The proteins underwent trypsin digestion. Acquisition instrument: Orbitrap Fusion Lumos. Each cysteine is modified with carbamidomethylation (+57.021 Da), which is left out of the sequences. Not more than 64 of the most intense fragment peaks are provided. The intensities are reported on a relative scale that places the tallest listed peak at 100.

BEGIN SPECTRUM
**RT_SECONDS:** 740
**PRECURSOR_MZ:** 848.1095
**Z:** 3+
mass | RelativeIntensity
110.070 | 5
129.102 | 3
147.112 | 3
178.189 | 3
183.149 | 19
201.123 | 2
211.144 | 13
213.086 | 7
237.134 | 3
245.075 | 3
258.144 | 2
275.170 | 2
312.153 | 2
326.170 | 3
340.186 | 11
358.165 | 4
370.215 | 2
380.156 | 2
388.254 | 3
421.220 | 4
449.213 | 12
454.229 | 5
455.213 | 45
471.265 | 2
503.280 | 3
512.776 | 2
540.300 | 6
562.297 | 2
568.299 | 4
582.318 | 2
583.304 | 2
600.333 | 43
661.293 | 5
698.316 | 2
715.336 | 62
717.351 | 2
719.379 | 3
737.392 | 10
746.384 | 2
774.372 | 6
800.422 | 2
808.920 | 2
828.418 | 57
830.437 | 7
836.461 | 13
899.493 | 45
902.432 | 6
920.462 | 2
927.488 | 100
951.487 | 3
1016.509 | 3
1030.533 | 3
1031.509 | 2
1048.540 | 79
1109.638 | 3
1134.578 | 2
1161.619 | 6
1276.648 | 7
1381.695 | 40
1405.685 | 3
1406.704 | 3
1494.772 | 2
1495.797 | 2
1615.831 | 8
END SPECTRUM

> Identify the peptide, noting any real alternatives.
1. RNVTEDLVPIEDIPDVHPDLQK (0.99)

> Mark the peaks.
immonium H (110.070), y1-H2O+ (129.102), y1+ (147.112), PI-CO internal (183.149), VT internal (201.123), PI internal (211.144), PD internal (213.086), VH internal (237.134), ED internal (245.075), y2-NH3+ (258.144), y2+ (275.170), PDV internal (312.153), DIP internal (326.170), PIE internal (340.186), b3+ (370.215), y3+ (388.254), PDVH internal (449.213), PDLQ internal (454.229), PIED internal (455.213), b4+ (471.265), y4+ (503.280), b9++ (512.776), PIEDI internal (568.299), y5-H2O+ (582.318), y5-NH3+ (583.304), y5+ (600.333), PDVHPD internal (661.293), b6+ (715.336), y6-H2O+ (719.379), y6+ (737.392), a7+ (800.422), b7+ (828.418), y7+ (836.461), a8+ (899.493), b8+ (927.488), y8+ (951.487), y9-H2O+ (1030.533), y9-NH3+ (1031.509), y9+ (1048.540), b20++ (1134.578), y10+ (1161.619), y11+ (1276.648), b12+ (1381.695), y12+ (1405.685), b13+ (1494.772), y14+ (1615.831)

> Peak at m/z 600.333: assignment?
Assignment for m/z 600.333: y5+, i.e. the last 5 residues (PDLQK), charge 1+.

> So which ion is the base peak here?
m/z 927.488 = b8+; the first 8 residues (RNVTEDLV), charge 1+.

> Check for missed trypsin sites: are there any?
Missed cleavage count: 1; located after R1.

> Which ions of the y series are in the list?
y1, y2, y3, y4, y5, y6, y7, y8, y9, y10, y11, y12 and y14.